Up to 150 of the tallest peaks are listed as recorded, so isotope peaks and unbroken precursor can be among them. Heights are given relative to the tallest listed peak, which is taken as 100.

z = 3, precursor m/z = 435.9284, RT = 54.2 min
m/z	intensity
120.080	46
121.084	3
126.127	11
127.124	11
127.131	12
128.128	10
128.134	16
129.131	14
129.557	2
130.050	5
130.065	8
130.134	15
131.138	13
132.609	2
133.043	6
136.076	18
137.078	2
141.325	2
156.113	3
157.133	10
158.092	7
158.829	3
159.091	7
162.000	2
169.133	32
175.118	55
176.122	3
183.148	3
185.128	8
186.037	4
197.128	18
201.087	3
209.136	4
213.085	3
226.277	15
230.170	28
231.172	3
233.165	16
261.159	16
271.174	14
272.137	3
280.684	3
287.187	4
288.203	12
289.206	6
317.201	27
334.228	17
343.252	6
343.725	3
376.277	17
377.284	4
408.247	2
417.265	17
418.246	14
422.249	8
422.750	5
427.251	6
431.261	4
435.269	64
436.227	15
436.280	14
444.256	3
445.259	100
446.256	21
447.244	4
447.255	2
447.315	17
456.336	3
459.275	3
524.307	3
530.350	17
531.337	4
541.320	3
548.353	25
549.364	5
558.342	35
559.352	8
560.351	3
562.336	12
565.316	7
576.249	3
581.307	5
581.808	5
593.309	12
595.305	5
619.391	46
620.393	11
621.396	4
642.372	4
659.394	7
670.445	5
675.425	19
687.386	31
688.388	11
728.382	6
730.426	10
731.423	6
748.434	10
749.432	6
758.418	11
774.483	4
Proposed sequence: [TMT6plex]-SQLEAIFLR 99%
Calculated monoisotopic mass: 1304.7655 Da | Cleavages seen: 7 of 8 | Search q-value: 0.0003 | Protein match: 5'-3' exonuclease PLD3 (PLD3, Q8IV08) | Position in protein: 458-466 | Species: Homo sapiens | Neutral mass: 1304.763 Da
Fragment assignments: 120.08 (F immonium); 121.08 (F immonium isotope); 126.13 (reporter); 127.12 (reporter); 127.13 (reporter); 128.13 (reporter); 128.13 (reporter); 129.13 (reporter); 130.13 (reporter); 131.14 (reporter); 157.13 (int AI-CO); 158.09 (y1-NH3); 175.12 (y1); 176.12 (y1 isotope); 185.13 (int AI); 201.09 (int EA); 230.17 (cleaved tag); 231.17 (cleaved tag isotope); 233.17 (int IF-CO); 261.16 (int IF); 271.17 (y2-NH3); 288.20 (y2); 317.20 (b1); 417.27 (a2); 418.25 (y3-NH3); 427.25 (b2-H2O); 431.26 (y7^2); 445.26 (b2); 530.35 (a3); 541.32 (b3-NH3); 548.35 (y4); 558.34 (b3); 619.39 (y5); 620.39 (y5 isotope); 621.40 (y5 2nd isotope); 659.39 (a4); 687.39 (b4); 688.39 (b4 isotope); 730.43 (y6-H2O); 731.42 (y6-H2O isotope); 748.43 (y6); 749.43 (y6 isotope); 758.42 (b5)

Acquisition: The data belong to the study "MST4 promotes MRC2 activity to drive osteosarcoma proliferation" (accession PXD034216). Source species: Homo sapiens. Recorded for this sample: strain: SaOS-2; material: osteosarcoma cells; tmt mix: MST4 overexpression and empty vector control, three replicates each. The digestion used trypsin. Which instrument and fragmentation? Orbitrap Fusion and HCD.